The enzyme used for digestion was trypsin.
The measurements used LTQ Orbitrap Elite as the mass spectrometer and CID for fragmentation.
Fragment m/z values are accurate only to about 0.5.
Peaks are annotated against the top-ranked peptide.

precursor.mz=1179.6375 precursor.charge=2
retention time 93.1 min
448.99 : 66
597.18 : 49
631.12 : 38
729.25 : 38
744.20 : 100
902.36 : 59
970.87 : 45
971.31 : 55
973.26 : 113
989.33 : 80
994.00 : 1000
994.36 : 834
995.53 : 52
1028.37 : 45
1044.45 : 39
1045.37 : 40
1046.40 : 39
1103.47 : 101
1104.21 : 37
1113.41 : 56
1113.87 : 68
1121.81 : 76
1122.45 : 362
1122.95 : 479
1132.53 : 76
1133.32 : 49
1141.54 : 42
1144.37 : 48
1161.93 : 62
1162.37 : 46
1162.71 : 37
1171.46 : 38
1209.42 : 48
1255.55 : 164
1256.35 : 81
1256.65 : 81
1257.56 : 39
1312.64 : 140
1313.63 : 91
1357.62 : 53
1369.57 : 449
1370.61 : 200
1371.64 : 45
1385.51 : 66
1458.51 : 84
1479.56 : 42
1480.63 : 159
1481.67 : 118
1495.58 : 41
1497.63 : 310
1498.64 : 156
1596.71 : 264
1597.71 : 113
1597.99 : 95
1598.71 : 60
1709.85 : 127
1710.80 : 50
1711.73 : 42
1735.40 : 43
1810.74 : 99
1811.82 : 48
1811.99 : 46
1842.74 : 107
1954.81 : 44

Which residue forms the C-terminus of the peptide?
Lysine, written K.

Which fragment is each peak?
1369.57 -> y15, 1497.63 -> y16, 1596.71 -> y17, 1370.61 -> y15 isotope, 1255.55 -> y13, 1480.63 -> y16-NH3, 1498.64 -> y16 isotope, 1312.64 -> y14, 1709.85 -> y18, 1481.67 -> y16-NH3 isotope, 1597.71 -> y17 isotope, 973.26 -> y10, 1103.47 -> b11, 744.20 -> b7-H2O, 1810.74 -> y19, 1313.63 -> y14 isotope, 1256.35 -> y13 isotope, 989.33 -> b9, 448.99 -> b4, 1385.51 -> b14, 902.36 -> y9, 971.31 -> b9-H2O, 1357.62 -> a14, 1811.82 -> y19 isotope, 1028.37 -> b10-H2O, 1954.81 -> b20, 1479.56 -> y16-H2O, 1141.54 -> y12-NH3, 1044.45 -> y11, 1046.40 -> b10, 631.12 -> b6-H2O

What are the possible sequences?
YGLDVTIVQGGPNAANSALLISGK
Est. probability: 99%

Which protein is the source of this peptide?
Nitrate ABC transporter substrate-binding protein (A4A59_36220, A0A154IQV4, Rhizobium leguminosarum), residues 59 to 82; the same sequence is also encoded elsewhere (other genes: 13).

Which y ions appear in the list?
y9, y10, y11, y13, y14, y15, y16, y17, y18 and y19.

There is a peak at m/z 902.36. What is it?
Peak m/z 902.36 -> y9: the last 9 residues (NSALLISGK), charge 1+.

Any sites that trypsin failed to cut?
Missed sites: 0.